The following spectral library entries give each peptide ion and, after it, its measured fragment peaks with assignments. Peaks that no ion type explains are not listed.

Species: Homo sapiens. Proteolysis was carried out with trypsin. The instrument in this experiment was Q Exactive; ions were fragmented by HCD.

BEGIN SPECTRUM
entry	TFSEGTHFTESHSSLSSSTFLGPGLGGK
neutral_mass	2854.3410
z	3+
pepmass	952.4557
110.072 0.47 <imm H>; 120.081 0.19 <imm F>; 129.102 0.16 <y1-H2O>; 147.113 0.10 <y1>;
155.082 0.06 <int. GP>; 204.134 0.09 <y2>; 217.081 0.06 <int. SE>; 221.128 1.00 <a2>;
225.098 0.09 <int. SH>; 249.123 0.30 <b2>; 261.156 0.38 <y3>; 318.144 0.08 <b3-H2O>;
336.156 0.10 <b3>; 374.241 0.08 <y4>; 528.314 0.62 <y6>; 585.335 0.93 <y7>;
672.285 0.07 <b12-H2O++>; 681.291 0.12 <b12++>; 698.418 0.27 <y8>; 715.801 0.13 <b13-H2O++>;
724.805 0.18 <b13++>; 742.320 0.07 <b7-H2O>; 759.316 0.23 <b14-H2O++>; 768.322 0.14 <b14++>;
815.859 0.10 <b15-H2O++>; 816.359 0.11 <b15-H2O++ M+1>; 824.856 0.06 <b15++>; 845.493 0.18 <y9>;
859.371 0.11 <b16-H2O++>; 868.376 0.08 <b16++>; 889.378 0.08 <b8-H2O>; 907.389 0.07 <b8>;
946.403 0.07 <b18-H2O++>; 946.534 0.08 <y10>; 946.778 0.07 <precursor-NH3+++>; 996.937 0.10 <b19-H2O++>;
1008.439 0.06 <b9>; 1033.569 0.18 <y11>; 1120.605 0.23 <y12>; 1137.491 0.10 <b10>;
1206.504 0.08 <b11-H2O>; 1207.641 0.36 <y13>; 1224.520 0.12 <b11>; 1295.616 0.07 <y26-NH3++>;
1304.128 0.09 <y26++>; 1320.724 0.10 <y14>; 1407.753 0.15 <y15>; 1494.777 0.15 <y16>
END SPECTRUM
Assignment confidence: 98%